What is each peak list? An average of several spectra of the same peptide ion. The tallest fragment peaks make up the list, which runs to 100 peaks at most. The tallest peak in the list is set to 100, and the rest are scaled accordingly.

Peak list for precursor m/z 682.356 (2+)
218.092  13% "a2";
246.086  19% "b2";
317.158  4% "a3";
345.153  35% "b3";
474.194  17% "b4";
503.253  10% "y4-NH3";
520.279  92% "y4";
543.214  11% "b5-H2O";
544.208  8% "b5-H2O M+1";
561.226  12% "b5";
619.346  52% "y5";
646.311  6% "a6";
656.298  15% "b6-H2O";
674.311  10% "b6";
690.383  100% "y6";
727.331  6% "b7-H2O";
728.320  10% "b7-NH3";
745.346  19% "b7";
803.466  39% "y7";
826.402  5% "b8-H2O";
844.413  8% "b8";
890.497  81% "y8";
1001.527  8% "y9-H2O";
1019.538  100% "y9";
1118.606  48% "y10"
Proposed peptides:
1. NMVESLAVPTFR: near certain
Modified residues: none | Formula: C60H98N16O18S | Backbone bonds with an ion: 7 of 11

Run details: Species of origin: Zea mays. Fragment ions were generated by CID.